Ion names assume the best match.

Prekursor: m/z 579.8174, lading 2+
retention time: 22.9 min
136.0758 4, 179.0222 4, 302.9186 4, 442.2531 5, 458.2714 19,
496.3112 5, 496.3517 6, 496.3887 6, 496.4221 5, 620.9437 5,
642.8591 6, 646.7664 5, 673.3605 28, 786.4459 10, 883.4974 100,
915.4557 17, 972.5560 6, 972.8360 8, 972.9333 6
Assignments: 442.2531 -> y8 2+, 458.2714 -> y4, 673.3605 -> y6, 786.4459 -> y7, 883.4974 -> y8
First choice: QFPISQPVSR - 90%
PTMs: none | Formula: C52H83N15O15 | Monoisotopic mass: 1157.6193 Da | Error: +0.8 ppm | Share of listed intensity explained: 65% | Cleavages seen: 4 of 9 | Protein match: Kinase, CDC7 (SS50377_16552, V6LGT2) | Observed mass: 1157.620 Da | Order taken from the database: Q1-F2, S5-Q6, P7-R10

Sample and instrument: The origin of the sample is Spironucleus salmonicida. The study looks at the endocytic system of Giardia lamblia and related metamonads, including clathrin heavy chain (CHC) and light chain across lineages. For Spironucleus salmonicida, HA-tagged CHC interactors were identified by native (non-cross-linked) co-immunoprecipitation, with co-IPs from non-transgenic wild-type parasites as controls. Sample details: extract: native anti-HA co-immunoprecipitation eluate. Protein digestion was performed with trypsin. The instrument used was Orbitrap Fusion Lumos.